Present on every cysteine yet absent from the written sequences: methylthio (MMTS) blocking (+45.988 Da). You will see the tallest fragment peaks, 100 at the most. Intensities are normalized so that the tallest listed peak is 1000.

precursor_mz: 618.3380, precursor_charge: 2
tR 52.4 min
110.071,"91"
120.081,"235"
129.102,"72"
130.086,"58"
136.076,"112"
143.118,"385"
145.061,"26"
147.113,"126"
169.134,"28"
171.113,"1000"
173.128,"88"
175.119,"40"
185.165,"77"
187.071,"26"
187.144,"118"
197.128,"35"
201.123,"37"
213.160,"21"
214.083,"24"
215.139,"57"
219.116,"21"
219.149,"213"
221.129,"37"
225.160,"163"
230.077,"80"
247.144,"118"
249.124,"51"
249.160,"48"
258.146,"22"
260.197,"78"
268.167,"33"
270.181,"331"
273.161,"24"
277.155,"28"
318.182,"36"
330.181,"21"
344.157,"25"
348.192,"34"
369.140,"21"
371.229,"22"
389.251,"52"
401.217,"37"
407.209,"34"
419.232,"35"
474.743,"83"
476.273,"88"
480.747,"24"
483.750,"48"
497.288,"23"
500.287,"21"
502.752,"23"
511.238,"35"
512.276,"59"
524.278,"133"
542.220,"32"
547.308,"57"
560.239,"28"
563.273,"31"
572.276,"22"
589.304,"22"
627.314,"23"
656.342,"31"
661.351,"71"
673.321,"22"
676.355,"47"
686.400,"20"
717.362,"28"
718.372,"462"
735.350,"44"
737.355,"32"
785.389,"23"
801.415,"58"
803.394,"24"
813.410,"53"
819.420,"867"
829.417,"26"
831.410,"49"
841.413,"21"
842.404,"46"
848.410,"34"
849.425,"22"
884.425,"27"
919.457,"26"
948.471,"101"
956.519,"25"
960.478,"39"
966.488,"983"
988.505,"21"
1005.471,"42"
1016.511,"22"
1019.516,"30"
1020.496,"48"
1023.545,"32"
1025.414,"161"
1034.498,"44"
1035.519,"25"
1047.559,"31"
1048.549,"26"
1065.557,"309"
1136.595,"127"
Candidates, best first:
- VAVFTGNASEIK | 0.99
PTMs: none; Monoisotopic mass: 1234.6558 Da; Mass error: +4.6 ppm; Backbone bonds with an ion: 10 of 11; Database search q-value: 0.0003; Order taken from the database: S9-E10
Fragment annotation: 120.08 -> Imm-F, 129.10 -> y1-H2O, 130.09 -> y1-NH3, 143.12 -> a2, 147.11 -> y1, 171.11 -> b2, 219.15 -> int(VF-CO), 221.13 -> int(FT-CO), 247.14 -> int(VF), 249.12 -> int(FT), 260.20 -> y2, 270.18 -> b3, 318.18 -> int(AVF), 330.18 -> int(VFT-H2O), 344.16 -> int(TGNA), 348.19 -> int(VFT), 371.23 -> y3-H2O, 419.23 -> int(AVFT), 474.74 -> y9-H2O^2+, 476.27 -> y4, 483.75 -> y9^2+, 500.29 -> b5-H2O, 524.28 -> y10-H2O^2+, 547.31 -> y5, 661.35 -> y6, 718.37 -> y7, 801.42 -> y8-H2O, 819.42 -> y8, 829.42 -> b9-H2O, 948.47 -> y9-H2O, 966.49 -> y9, 1065.56 -> y10, 1136.60 -> y11

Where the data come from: The material is from Rattus norvegicus. Recorded for this sample: strain: BXH6 recombinant inbred; material: liver; genotype: wild type. Protease: trypsin. MS/MS on Orbitrap Exploris 480, fragmentation by HCD.